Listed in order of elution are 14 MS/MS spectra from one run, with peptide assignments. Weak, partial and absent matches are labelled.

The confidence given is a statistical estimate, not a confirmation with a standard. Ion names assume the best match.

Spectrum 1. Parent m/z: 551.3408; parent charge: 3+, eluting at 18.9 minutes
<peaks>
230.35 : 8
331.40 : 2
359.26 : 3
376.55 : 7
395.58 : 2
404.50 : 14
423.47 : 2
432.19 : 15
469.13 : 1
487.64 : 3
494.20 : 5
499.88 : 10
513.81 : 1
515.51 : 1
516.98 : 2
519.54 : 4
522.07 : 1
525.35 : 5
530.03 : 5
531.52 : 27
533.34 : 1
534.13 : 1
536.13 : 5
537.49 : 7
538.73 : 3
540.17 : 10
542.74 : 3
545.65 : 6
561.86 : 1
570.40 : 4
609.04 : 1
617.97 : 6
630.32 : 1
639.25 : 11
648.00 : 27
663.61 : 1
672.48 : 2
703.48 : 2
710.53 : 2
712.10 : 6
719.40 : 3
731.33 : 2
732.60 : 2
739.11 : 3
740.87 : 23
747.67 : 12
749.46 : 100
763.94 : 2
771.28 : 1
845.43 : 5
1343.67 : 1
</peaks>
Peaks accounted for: 404.50: y4^2, 423.47: b3^2, 432.19: y6^3, 487.64: b4^2, 545.65: precursor-H2O^3, 639.25: b6^2, 845.43: b3
Ranked matches:
#1 (tmt)-EK(tmt)EQFRK(tmt) (fairly high, 90%)
Share of listed intensity explained: 15% | Protein match: Heterogeneous nuclear ribonucleoproteins A2/B1 (HNRNPA2B1, P22626)

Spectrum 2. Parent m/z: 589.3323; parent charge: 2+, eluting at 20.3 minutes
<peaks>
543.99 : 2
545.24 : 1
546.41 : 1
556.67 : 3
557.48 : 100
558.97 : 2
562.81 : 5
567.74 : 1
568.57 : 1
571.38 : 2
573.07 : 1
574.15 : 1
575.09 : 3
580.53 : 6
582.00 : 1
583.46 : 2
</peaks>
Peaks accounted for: 580.53: precursor-H2O^2
Ranked matches:
#1 (tmt)-M(ox)GQLASGIR (low, 60%)
#2 other (low, 40%)

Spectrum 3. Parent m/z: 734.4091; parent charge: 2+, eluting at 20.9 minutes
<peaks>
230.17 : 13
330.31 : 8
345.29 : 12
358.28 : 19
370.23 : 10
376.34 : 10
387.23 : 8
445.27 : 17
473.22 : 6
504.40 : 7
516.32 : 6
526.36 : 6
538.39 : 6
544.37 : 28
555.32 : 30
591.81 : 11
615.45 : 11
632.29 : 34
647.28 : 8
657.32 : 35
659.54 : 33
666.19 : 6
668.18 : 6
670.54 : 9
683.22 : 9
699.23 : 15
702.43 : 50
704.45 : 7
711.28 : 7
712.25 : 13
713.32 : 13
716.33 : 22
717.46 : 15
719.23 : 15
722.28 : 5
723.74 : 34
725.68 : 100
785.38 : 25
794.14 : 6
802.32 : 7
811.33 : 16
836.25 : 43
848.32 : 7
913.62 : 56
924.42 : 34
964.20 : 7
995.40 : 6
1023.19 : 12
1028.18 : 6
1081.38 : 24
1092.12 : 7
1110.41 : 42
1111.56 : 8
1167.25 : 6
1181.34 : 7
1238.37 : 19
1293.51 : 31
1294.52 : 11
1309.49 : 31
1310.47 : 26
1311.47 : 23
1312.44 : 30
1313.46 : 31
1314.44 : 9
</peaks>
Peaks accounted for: 330.31: a1, 358.28: b1, 370.23: y3-NH3, 387.23: y3, 445.27: b2, 516.32: a3, 526.36: b3-H2O, 538.39: y5-NH3, 544.37: b3, 555.32: y5, 657.32: b4, 666.19: y6-NH3, 683.22: y6, 725.68: precursor-H2O^2, 785.38: b5, 811.33: y7, 913.62: b6, 924.42: y8, 1081.38: b8, 1110.41: y10, 1111.56: y10 isotope, 1293.51: b10, 1294.52: b10 isotope
Ranked matches:
#1 (tmt)-QSVIQQPAPDR (high, 99%)
Share of listed intensity explained: 45% | Protein match: Zinc finger and SCAN domain-containing protein 18 (ZSCAN18, Q8TBC5)

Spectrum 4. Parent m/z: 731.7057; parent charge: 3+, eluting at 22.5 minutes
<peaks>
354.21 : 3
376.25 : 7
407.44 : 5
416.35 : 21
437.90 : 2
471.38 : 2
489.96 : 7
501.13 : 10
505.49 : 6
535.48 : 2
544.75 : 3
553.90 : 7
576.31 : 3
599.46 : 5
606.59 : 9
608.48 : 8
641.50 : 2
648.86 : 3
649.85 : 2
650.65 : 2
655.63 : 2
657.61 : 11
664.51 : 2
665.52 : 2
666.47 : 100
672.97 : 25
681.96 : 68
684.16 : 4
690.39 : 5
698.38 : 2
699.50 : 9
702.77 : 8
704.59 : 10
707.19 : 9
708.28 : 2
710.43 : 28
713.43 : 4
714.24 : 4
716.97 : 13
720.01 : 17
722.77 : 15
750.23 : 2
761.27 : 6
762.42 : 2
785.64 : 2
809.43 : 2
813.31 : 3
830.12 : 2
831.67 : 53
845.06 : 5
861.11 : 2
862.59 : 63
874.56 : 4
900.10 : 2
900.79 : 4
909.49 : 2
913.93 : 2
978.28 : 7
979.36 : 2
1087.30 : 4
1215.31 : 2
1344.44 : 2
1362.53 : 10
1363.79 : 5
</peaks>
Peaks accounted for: 376.25: y1, 416.35: y5^2, 489.96: y6^2, 505.49: y2, 553.90: y7^2, 576.31: b3, 599.46: b9-H2O^2, 606.59: y3, 608.48: b9^2, 657.61: y9-H2O^2, 666.47: y9^2, 672.97: b10-H2O^2, 681.96: b10^2, 690.39: b4, 716.97: y10^2, 761.27: b5, 762.42: b5 isotope, 809.43: y12^2, 831.67: y5, 845.06: b13^2, 862.59: b6, 909.49: b14^2, 1362.53: b10
Ranked matches:
#1 (tmt)-C(cam)SVNATPQQM(ox)PQTEK(tmt) (high, 99%)
Share of listed intensity explained: 69% | Protein match: Presequence protease, mitochondrial (PITRM1, Q5JRX3)

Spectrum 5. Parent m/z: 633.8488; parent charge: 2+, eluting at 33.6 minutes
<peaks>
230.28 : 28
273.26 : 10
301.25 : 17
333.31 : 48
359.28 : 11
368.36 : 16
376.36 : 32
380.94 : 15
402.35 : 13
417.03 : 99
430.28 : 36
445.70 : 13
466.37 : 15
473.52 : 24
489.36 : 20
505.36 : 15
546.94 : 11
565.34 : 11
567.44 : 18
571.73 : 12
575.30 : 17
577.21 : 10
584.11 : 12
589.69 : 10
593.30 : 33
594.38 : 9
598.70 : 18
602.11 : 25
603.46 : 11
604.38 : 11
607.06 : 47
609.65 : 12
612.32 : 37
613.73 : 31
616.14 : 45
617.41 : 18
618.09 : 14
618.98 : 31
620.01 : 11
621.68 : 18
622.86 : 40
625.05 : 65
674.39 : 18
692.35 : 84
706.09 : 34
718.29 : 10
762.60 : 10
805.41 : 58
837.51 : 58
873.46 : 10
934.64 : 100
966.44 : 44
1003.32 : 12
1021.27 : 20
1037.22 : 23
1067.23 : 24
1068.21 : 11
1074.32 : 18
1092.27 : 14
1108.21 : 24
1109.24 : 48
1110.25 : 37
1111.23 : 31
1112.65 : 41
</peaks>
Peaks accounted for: 273.26: a1, 301.25: b1, 333.31: y3, 402.35: a2, 430.28: b2, 565.34: a3, 575.30: y5 or b3-H2O, 593.30: b3, 594.38: b3 isotope, 625.05: precursor-H2O^2, 674.39: y6 or b4-H2O, 692.35: b4, 805.41: b5, 837.51: y7, 934.64: b6, 966.44: y8
Ranked matches:
#1 (tmt)-AEYVIESAR (high, 99%)
Share of listed intensity explained: 36% | Protein match: Transcription factor SPT20 homolog (SUPT20H, Q8NEM7)

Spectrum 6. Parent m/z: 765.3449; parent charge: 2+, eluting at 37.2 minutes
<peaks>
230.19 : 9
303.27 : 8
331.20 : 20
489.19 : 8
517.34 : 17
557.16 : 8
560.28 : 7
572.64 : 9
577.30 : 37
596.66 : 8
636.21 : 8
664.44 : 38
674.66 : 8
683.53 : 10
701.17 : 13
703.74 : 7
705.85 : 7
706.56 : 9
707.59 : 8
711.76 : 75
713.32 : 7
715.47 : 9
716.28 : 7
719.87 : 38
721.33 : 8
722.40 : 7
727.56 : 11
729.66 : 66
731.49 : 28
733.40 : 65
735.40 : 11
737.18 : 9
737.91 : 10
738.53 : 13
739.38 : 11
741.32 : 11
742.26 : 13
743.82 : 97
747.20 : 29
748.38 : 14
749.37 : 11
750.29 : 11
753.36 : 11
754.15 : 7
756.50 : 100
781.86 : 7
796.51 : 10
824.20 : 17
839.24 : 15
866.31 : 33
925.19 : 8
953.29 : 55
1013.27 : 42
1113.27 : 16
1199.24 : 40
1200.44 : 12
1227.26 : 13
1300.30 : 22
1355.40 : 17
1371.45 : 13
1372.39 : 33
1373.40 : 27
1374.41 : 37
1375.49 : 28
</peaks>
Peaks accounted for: 331.20: b1, 489.19: a2, 517.34: b2, 560.28: y4-NH3, 577.30: y4, 636.21: a3, 664.44: b3, 756.50: precursor-H2O^2, 824.20: b4, 866.31: y6, 953.29: b5, 1013.27: y7, 1113.27: b6, 1199.24: y8, 1200.44: y8 isotope, 1227.26: b7, 1355.40: b8
Ranked matches:
#1 (tmt)-TWFC(cam)EC(cam)NQR (high, 99%)
Share of listed intensity explained: 35% | Protein match: E3 SUMO-protein ligase ZNF451 (ZNF451, Q9Y4E5)

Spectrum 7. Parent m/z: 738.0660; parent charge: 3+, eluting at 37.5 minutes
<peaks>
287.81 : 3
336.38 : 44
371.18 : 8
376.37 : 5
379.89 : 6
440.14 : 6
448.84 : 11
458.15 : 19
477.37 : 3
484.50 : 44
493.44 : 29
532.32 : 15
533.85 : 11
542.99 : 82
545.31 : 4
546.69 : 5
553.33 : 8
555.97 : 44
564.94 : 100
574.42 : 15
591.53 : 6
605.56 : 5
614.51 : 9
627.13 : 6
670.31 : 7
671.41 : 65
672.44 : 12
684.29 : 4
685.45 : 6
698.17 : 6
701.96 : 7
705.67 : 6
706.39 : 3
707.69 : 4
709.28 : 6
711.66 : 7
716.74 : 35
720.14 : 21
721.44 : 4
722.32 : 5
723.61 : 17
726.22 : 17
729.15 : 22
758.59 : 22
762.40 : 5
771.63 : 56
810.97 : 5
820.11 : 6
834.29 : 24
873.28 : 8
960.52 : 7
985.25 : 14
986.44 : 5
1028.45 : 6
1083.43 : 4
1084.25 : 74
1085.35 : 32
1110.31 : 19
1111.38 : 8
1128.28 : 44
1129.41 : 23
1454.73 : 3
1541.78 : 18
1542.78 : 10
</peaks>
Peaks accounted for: 287.81: y3^2, 336.38: y4^2, 379.89: y5^2, 477.37: y2, 493.44: b8^2, 532.32: b3, 533.85: b9-H2O^2, 542.99: b9^2, 555.97: y9-H2O^2, 564.94: y9^2, 574.42: y3, 591.53: b10^2, 614.51: y10^2, 627.13: b11^2, 670.31: b12^2, 671.41: y4, 672.44: y4 isotope, 758.59: y5, 762.40: b14-H2O^2, 771.63: b14^2, 810.97: b15-H2O^2, 820.11: b15^2, 873.28: y6, 960.52: y7, 1454.73: b13, 1541.78: b14, 1542.78: b14 isotope
Ranked matches:
#1 (tmt)-SSQPSPTAVPASDSPPTK(tmt) (high, 99%)
Share of listed intensity explained: 53% | Protein match: MAP7 domain-containing protein 1 (MAP7D1, Q3KQU3)

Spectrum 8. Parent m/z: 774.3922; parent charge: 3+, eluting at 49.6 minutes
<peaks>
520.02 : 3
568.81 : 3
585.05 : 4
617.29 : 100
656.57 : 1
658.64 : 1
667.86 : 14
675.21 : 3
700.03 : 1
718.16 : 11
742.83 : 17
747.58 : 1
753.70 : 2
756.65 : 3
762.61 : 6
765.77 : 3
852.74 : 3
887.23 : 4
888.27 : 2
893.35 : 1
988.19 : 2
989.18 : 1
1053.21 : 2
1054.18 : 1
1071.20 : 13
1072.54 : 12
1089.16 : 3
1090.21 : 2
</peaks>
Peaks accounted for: 617.29: y9^2, 667.86: y10^2, 675.21: b7, 718.16: y11^2, 852.74: y14^2, 887.23: b9, 888.27: b9 isotope, 1071.20: b11-H2O, 1089.16: b11, 1090.21: b11 isotope
Ranked matches:
#1 (ac)-SSDASQGVITTPPPPSM(ox)PHK(tmt) (fairly high, 90%)
Share of listed intensity explained: 70% | Protein match: Gamma-adducin (ADD3, Q9UEY8)

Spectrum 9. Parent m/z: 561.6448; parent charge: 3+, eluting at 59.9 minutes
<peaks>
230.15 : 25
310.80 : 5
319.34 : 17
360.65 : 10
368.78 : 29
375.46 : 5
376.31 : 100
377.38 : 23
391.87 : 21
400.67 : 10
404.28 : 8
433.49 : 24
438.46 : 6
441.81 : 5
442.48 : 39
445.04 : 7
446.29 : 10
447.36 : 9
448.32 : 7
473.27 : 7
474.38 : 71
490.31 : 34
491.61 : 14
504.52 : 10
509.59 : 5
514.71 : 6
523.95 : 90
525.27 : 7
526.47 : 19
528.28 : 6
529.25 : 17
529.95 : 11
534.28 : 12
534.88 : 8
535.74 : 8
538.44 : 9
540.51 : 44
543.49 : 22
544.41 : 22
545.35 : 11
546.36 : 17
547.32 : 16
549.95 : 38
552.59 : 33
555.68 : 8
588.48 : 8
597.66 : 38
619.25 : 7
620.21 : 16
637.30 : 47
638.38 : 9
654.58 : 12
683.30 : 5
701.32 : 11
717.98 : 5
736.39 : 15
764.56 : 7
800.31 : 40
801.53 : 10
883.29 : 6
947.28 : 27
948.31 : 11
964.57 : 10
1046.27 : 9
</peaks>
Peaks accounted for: 319.34: y3^2, 368.78: y4^2, 376.31: y1, 377.38: y1 isotope, 391.87: b6-H2O^2, 400.67: b6^2, 442.48: y5^2, 446.29: b2, 473.27: y2-NH3, 474.38: b7^2, 490.31: y2, 491.61: y6^2, 514.71: b8-H2O^2, 523.95: b8^2, 525.27: b3-H2O, 555.68: precursor-H2O^3, 588.48: b9-H2O^2, 597.66: b9^2, 620.21: y3-NH3, 637.30: y3, 638.38: y3 isotope, 654.58: b10^2, 683.30: b5-H2O, 701.32: b5, 736.39: y4, 800.31: b6, 883.29: y5, 947.28: b7, 948.31: b7 isotope
Ranked matches:
#1 (tmt)-TDPGTVFVM(ox)NK(tmt) (high, 99%)
Share of listed intensity explained: 61% | Protein match: Large ribosomal subunit protein mL39 (MRPL39, Q9NYK5)

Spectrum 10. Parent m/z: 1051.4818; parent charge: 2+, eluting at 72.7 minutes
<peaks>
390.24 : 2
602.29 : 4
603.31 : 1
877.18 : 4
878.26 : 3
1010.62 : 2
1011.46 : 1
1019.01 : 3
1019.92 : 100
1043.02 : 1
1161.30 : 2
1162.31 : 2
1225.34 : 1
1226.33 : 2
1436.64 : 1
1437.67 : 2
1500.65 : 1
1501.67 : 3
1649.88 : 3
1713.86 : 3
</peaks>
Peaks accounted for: 390.24: b1, 602.29: b3, 603.31: b3 isotope, 877.18: b5, 878.26: b5 isotope, 1501.67: a11
Ranked matches:
#1 (tmt)-C(cam)PDC(cam)DM(ox)AFVTSGELVR (low, 60%)
#2 other (low, 40%)

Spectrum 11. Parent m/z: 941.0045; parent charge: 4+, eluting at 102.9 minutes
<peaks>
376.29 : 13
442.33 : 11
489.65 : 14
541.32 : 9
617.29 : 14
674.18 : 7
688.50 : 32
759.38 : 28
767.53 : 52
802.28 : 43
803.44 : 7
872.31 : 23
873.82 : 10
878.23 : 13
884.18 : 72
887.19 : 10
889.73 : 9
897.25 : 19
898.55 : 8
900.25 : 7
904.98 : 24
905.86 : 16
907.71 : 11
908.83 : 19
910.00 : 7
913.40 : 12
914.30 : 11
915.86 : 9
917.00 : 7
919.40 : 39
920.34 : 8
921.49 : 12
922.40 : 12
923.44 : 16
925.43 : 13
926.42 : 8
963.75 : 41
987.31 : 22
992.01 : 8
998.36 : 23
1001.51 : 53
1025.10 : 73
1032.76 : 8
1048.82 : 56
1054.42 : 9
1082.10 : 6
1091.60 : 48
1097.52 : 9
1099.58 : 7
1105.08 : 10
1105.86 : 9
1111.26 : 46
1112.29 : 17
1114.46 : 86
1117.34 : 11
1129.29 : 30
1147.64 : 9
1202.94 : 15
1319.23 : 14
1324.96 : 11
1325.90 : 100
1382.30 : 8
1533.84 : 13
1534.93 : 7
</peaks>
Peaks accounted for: 376.29: y1, 617.29: y3, 674.18: b4, 688.50: y4, 759.38: y5, 767.53: y13^2, 802.28: b5, 803.44: b5 isotope, 872.31: y6, 884.18: y21^3, 925.43: b22^3, 963.75: b23^3, 987.31: y7 or y24^3, 998.36: b7, 1001.51: b24^3, 1025.10: b25^3, 1032.76: y16^2, 1048.82: b26^3, 1091.60: b27^3, 1097.52: y17^2, 1111.26: b8, 1112.29: b8 isotope, 1114.46: b16^2, 1319.23: b21^2, 1325.90: y21^2, 1382.30: y22^2, 1533.84: y13, 1534.93: y13 isotope
Ranked matches:
#1 (tmt)-EGEEQPVLPEETESSK(tmt)PGPSAHDLAAQLK(tmt) (high, 99%)
Share of listed intensity explained: 68% | Protein match: E3 ubiquitin-protein ligase UBR5 (UBR5, O95071)

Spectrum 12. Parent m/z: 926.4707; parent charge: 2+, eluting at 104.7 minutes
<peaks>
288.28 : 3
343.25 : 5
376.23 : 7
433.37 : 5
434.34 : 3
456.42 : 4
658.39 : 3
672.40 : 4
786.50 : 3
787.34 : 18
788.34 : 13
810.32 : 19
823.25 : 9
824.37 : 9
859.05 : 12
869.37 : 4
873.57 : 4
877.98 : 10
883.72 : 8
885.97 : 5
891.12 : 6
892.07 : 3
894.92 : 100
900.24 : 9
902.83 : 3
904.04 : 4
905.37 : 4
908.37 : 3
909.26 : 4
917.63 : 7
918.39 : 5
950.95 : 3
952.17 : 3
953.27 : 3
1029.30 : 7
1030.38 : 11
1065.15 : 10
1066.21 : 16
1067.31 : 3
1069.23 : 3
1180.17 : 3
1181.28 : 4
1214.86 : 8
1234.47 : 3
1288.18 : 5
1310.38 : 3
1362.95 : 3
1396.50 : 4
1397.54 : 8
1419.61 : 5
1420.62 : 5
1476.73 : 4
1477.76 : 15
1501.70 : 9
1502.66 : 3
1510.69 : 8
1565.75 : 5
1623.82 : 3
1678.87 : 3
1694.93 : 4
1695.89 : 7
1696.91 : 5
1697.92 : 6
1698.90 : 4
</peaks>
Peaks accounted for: 343.25: b1, 376.23: y3, 672.40: b4, 787.34: b5, 823.25: y7, 900.24: b6, 952.17: y8, 1029.30: b7, 1065.15: y9, 1396.50: y12, 1476.73: b11
Ranked matches:
#1 (tmt)-LLSEDIEGFQDSNR (fairly high, 90%)
Share of listed intensity explained: 17% | Protein match: Hephaestin (HEPH, Q9BQS7)

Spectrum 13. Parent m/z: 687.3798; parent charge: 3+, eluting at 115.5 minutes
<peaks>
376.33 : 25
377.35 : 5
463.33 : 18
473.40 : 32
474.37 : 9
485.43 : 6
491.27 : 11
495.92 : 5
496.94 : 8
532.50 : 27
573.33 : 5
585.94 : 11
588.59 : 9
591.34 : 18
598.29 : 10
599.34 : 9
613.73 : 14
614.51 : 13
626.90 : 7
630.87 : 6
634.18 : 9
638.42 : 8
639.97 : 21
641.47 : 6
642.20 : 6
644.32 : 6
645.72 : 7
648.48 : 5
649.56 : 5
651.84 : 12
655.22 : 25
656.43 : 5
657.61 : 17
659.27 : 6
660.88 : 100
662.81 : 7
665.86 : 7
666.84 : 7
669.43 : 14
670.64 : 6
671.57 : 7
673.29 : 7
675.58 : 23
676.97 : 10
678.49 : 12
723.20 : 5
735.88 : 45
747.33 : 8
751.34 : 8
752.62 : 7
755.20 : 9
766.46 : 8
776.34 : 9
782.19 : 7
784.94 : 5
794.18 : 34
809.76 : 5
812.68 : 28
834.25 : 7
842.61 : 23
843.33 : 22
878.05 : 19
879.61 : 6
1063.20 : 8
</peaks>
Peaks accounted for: 376.33: y1, 377.35: y1 isotope, 463.33: y2, 496.94: b7^2, 532.50: b8^2, 573.33: y3-H2O, 591.34: y3 or y9^2, 613.73: b9^2, 657.61: b10^2, 676.97: b11-H2O^2, 735.88: b12^2, 747.33: y5, 766.46: b5, 879.61: b6
Ranked matches:
#1 (tmt)-QFGGM(ox)LLAYSGVQSK(tmt) (fairly high, 90%)
Share of listed intensity explained: 25% | Protein match: Calcium uptake protein 1, mitochondrial (MICU1, Q9BPX6)

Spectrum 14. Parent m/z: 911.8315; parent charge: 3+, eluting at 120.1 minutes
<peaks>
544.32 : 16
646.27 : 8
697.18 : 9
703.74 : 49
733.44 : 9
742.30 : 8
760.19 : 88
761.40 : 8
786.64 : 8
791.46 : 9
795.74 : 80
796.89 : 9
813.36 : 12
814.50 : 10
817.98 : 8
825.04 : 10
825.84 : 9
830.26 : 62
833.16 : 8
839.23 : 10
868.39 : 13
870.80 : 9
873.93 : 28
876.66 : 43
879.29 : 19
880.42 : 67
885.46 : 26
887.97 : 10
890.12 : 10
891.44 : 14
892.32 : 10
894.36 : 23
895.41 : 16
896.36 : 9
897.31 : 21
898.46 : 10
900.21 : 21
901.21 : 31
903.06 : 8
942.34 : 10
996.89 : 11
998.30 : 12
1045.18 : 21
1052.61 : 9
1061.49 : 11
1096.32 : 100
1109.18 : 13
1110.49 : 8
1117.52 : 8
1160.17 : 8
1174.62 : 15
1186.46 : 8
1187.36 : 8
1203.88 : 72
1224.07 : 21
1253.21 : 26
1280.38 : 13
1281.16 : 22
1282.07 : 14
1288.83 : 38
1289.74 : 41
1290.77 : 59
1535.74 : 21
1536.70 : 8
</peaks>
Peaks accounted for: 544.32: b3, 646.27: y5, 742.30: b5, 813.36: b6, 942.34: b7, 996.89: y15^2, 1052.61: b8-H2O, 1110.49: b16^2, 1224.07: b18^2, 1280.38: b19^2
Ranked matches:
#1 (tmt)-VSQPTAEQAQAFK(tmt)NEMQVLR (fairly high, 90%)
Share of listed intensity explained: 8% | Protein match: Serine/threonine-protein kinase A-Raf (ARAF, P10398)

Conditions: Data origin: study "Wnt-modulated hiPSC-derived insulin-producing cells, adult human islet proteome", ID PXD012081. Material from Homo sapiens was analysed. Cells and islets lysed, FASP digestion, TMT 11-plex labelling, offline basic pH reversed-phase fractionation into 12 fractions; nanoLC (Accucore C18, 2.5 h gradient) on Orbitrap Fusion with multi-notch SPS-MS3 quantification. Sample conditions: run type: fraction series; material: hiPSC-derived pancreatic endocrine cells and adult pancreatic islets (mixed in TMT pool); extract: basic pH reversed-phase peptide fraction. enzyme=trypsin. The peptide ions were fragmented by CID; the mass spectrometer was Orbitrap Fusion. Fragment masses are of low resolution, good to about 0.5 m/z.